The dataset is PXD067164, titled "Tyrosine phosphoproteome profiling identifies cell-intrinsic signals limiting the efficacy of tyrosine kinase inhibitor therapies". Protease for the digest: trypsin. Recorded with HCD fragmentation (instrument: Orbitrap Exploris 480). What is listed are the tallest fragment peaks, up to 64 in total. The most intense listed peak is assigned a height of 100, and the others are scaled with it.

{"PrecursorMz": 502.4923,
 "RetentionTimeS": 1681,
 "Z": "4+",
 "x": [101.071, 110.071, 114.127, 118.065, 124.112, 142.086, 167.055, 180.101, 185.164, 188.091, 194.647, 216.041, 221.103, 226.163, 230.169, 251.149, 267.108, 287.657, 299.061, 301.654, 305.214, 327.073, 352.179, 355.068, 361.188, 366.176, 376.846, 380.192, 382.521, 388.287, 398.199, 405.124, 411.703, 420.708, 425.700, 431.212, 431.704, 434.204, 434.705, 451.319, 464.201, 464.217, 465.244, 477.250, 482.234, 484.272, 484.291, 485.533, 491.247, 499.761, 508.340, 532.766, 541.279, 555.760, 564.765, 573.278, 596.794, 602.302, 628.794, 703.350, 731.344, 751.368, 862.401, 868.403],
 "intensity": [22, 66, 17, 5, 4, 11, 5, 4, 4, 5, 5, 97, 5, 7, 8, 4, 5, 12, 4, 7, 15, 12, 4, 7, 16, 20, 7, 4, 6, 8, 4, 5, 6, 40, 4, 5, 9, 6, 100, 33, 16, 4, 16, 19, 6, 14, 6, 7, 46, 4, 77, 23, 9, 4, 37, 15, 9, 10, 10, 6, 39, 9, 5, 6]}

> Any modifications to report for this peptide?
Yes, as follows: a TMTpro tag on the N-terminus, carbamidomethylation on C1, oxidation on M6, phosphorylation on Y8 and a TMTpro tag on K10.

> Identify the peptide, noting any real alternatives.
[TMTpro]-C[Carbamidomethyl]HEHLM[Oxidation]QY[Phospho]GK[TMTpro] (99%)

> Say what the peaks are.
y1 +K[TMTpro] at 451.319; y1++ at 226.163; y2 +G at 508.340; y3 +Y[Phospho] at 751.368; b1 +[TMTpro]-C[Carbamidomethyl] at 465.244; b2 +H at 602.302; b2++ at 301.654; b3 +E at 731.344; b3++ at 366.176; b4 +H at 868.403; b4++ at 434.705; b5++ +L at 491.247; b6++ +M[Oxidation] at 564.765; b6+++ at 376.846; b7++ +Q at 628.794; y4-NH3 at 862.401; y4-NH3++ at 431.704; b4-H2O++ at 425.700; b6-H2O++ at 555.760; a3 at 703.350; int. HL at 251.149; int. HE at 267.108; int. EHL at 380.192; imm Q at 101.071; imm H at 110.071; imm Y(ph) at 216.041; whole tag at 305.214

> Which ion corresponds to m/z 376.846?
m/z 376.846, ion b6+++, the first 6 residues (CHEHLM), charge 3+.

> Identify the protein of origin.
Circadian locomoter output cycles protein kaput (CLOCK, O15516), residues 324 to 333.